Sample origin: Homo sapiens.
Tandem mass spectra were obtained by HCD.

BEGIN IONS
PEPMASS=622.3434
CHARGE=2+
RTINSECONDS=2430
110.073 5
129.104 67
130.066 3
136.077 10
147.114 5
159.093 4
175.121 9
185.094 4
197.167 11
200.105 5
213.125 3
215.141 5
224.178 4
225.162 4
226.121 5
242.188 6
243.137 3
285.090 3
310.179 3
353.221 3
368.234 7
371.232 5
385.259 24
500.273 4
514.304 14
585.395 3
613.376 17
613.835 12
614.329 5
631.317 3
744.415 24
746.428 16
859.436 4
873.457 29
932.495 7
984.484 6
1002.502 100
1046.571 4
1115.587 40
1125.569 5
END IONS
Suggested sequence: KIEEMVEPLR (confident, 99%)
Elemental formula: C54H94N14O17S | Bond coverage: 8 of 9 | Protein: UDP-glucuronic acid decarboxylase 1 (UXS1, Q8NBZ7) | Location: 54-63 | Taxon: Homo sapiens | Precursor neutral mass: 1242.672 Da
Peaks accounted for: 175.121 -> y1+; 385.259 -> y3+; 514.304 -> y4+; 613.376 -> y5+; 744.415 -> y6+; 873.457 -> y7+; 1002.502 -> y8+; 1115.587 -> y9+; 242.188 -> b2+; 371.232 -> b3+; 500.273 -> b4+; 631.317 -> b5+; 859.436 -> b7+; 368.234 -> y3-NH3+; 984.484 -> y8-H2O+; 224.178 -> b2-H2O+; 225.162 -> b2-NH3+; 353.221 -> b3-H2O+; 613.835 -> precursor-NH3++; 215.141 -> int(IE-CO); 243.137 -> int(IE)